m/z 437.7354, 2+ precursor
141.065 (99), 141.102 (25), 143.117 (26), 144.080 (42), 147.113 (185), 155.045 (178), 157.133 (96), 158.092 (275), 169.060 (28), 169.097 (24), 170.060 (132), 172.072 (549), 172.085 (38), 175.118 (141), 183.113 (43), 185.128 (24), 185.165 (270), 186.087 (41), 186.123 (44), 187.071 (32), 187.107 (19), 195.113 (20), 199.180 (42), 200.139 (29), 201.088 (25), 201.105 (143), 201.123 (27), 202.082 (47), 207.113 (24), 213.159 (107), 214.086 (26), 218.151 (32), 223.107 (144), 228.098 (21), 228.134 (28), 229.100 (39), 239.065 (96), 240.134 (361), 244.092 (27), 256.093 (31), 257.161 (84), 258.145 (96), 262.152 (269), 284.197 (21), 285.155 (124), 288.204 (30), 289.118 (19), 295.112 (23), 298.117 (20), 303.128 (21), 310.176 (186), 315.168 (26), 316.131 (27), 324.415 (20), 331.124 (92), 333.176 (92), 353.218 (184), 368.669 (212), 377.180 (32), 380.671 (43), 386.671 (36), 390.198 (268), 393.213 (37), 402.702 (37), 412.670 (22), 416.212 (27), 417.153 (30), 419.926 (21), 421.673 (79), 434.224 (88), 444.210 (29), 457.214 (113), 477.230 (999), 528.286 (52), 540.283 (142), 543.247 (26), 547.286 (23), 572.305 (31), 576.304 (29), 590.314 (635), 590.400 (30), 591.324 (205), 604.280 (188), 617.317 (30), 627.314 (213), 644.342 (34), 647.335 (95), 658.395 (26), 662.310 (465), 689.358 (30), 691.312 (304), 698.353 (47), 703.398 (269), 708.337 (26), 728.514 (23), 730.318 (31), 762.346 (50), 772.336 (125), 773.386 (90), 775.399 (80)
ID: GNLLSGGEK, probability 99%
Mods: none
Formula: C36H63N11O14
Calculated monoisotopic mass: 873.4556 Da
Precursor mass error: +0.7 ppm
Intensity explained: 36%
Cleavages seen: 6 of 8
Neutral mass: 873.456 Da
Stretches of unproven order: G1-N2, G7-E8
Peak identities: y1 +K (147.113), y3 +GE (333.176), y4 +G (390.198), y5 +S (477.230), y6 +L (590.314), y7 +L (703.398), b2 +GN (172.072), b3 +L (285.155), y2-H2O (258.145), y3-H2O (315.168), y6-H2O (572.305), b2-NH3 (155.045), a3 (257.161), SGG internal (202.082), GGE internal (244.092), SGGE internal (331.124)
Probably co-isolated: NASFM[+15.9949]YK (2+, m/z 438.70): b2 (186.087), y2 (310.176), y3 (457.214), y4 (604.280), y5 (691.312), y6 (762.346)

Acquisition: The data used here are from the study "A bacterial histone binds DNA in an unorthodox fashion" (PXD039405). Sample conditions: organism: Bdellovibrio bacteriovorus; material: cells; extract: whole cell extract; method: Q Exactive, HCD, 120 min gradient. Protease: trypsin. Fragmentation was done with HCD.